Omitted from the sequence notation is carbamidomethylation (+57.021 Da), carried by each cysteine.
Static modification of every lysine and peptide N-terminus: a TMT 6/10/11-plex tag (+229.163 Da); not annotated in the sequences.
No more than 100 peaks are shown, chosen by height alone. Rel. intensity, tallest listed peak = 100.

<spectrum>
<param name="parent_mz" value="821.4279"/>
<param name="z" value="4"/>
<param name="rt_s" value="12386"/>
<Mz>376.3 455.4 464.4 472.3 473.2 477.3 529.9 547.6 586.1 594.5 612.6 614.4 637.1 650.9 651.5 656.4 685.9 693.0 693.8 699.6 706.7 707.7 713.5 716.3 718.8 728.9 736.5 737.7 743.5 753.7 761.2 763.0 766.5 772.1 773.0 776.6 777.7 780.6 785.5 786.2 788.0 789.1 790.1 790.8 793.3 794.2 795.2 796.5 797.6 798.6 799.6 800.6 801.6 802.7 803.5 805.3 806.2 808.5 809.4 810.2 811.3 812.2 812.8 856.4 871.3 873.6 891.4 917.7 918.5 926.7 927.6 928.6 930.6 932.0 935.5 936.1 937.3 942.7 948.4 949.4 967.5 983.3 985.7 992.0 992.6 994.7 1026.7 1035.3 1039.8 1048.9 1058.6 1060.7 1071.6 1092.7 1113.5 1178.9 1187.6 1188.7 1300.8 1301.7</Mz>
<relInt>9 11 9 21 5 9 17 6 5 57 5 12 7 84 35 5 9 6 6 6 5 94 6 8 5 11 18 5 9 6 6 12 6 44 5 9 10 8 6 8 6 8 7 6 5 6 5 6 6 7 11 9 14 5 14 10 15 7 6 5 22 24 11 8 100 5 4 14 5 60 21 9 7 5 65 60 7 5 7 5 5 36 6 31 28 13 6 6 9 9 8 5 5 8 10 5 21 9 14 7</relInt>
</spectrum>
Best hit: NQPGSTLMEILETPATEQQELEHTK (99%)
Molecular formula: C135[13C]8H234N34[15N]2O49S
Theoretical neutral mass: 3281.6855 Da
Error: -0.9 ppm
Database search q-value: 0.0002
Protein: IQ motif containing GTPase activating protein 2 (Iqgap2, A0A8I6AM38)
Position in protein: 1313-1337
Species: Rattus norvegicus
Residues the ladder does not order: N1-Q2, P3-S5, T6-L7, T13-T16, E17-Q19, E20-L21
Fragment assignments:
  376.3 y1
  472.3 b2
  473.2 b2 13C
  477.3 y2
  594.5 b9^2
  614.4 y3
  650.9 b10^2
  685.9 y9^2
  707.7 b11^2
  713.5 b5
  736.5 y10^2 or y17-18^3
  743.5 y4
  772.1 b12^2
  796.5 b6-18
  871.3 y13^2 or b14^2
  926.7 y14-18^2
  935.5 y14^2
  983.3 y15-18^2
  985.7 y6
  992.0 y15^2
  1039.8 y16-18^2
  1048.9 y16^2
  1058.6 b8
  1113.5 y17^2 or y7
  1178.9 y18^2
  1187.6 b9
  1188.7 b9 13C
  1300.8 b10
  1301.7 b10 13C

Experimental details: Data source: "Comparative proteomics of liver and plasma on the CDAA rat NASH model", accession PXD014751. The sample is from Rattus norvegicus. Sample conditions: strain: Han Wistar (RjHan:WI); time: 12 weeks on diet; diet: CDAA and CSAA animals mixed in one TMT plex. Protein cleavage by trypsin. Which instrument and fragmentation? Orbitrap Fusion Lumos and CID. The fragment scans are low resolution (about ±0.5 m/z).